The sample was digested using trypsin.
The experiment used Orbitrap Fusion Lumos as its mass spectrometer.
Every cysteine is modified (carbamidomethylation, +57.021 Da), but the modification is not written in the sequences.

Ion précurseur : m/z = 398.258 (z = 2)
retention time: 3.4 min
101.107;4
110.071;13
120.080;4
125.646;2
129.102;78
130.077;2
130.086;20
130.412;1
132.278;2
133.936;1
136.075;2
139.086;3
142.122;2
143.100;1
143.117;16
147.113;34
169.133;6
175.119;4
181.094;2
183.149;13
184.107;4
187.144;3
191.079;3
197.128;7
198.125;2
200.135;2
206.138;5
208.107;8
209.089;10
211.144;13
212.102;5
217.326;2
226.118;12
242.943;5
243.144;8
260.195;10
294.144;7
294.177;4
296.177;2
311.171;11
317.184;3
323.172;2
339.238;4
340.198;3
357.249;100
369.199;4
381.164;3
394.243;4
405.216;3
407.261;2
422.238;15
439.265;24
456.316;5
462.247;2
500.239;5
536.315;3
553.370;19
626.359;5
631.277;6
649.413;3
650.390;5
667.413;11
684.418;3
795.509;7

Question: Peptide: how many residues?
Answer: Number of residues: 7.

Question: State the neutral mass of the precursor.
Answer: 794.501 Da, obtained as 2 × (m/z − 1.00728).

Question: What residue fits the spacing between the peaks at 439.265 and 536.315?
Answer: A residue mass of 97.053, that of proline (P), matches the observed gap of 97.050.

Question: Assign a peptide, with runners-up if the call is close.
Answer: KNPVPLK
ID confidence: 99%
Other contenders: none found

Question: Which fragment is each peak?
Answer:
357.25	y3
129.10	y1-H2O
147.11	y1
439.27	b4
130.09	y1-NH3
553.37	y5
422.24	b4-NH3
183.15	int(PL-CO)
211.14	int(PL)
226.12	b2-NH3
311.17	int(NPV)
667.41	y6
260.20	y2
243.14	b2
795.51	parent
197.13	int(PV)
169.13	int(PV-CO)
650.39	y6-NH3
212.10	int(NP)
456.32	y4
339.24	y3-H2O
101.11	a1
184.11	int(NP-CO)
340.20	b3
536.32	b5
407.26	int(PVPL)
323.17	b3-NH3

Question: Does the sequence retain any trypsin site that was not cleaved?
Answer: The number of missed sites is 1: after K1.